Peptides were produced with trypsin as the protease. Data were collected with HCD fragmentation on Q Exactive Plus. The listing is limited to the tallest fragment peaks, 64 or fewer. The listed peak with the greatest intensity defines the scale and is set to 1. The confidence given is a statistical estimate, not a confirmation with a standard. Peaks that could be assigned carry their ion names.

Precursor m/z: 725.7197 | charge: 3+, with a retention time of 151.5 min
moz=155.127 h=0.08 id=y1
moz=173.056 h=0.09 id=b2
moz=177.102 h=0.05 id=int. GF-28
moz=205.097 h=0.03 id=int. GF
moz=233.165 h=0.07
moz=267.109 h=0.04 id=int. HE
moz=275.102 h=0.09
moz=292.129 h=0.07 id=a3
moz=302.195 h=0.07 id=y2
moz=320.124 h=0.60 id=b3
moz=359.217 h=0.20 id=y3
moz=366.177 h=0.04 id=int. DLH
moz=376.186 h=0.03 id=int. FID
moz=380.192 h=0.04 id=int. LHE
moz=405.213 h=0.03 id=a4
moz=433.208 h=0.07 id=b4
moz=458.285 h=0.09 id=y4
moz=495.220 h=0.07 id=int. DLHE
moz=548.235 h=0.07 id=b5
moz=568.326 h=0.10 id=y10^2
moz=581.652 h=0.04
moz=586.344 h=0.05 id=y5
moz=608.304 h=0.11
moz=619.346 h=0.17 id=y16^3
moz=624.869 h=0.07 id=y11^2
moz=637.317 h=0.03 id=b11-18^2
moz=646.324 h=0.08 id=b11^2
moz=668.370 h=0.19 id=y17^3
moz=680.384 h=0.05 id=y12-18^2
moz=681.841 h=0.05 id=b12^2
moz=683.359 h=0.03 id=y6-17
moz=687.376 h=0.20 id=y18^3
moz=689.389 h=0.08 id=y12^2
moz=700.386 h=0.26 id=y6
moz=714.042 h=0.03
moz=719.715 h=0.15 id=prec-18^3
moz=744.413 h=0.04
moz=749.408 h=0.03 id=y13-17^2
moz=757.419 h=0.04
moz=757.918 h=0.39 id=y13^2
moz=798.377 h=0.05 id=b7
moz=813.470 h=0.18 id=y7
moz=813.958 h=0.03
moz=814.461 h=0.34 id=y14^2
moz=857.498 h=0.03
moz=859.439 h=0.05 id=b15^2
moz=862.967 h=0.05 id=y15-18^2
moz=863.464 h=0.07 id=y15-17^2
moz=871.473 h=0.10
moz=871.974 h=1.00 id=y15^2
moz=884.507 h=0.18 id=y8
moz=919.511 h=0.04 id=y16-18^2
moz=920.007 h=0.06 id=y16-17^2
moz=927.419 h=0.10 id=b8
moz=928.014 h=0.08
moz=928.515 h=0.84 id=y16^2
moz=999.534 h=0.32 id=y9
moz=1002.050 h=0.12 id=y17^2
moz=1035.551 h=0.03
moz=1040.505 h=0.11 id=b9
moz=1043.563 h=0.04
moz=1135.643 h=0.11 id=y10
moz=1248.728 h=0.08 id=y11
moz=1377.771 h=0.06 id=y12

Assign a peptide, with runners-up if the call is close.
  DGFIDLHELK[+8.0142]DALNQVGFK[+8.0142] (near certain)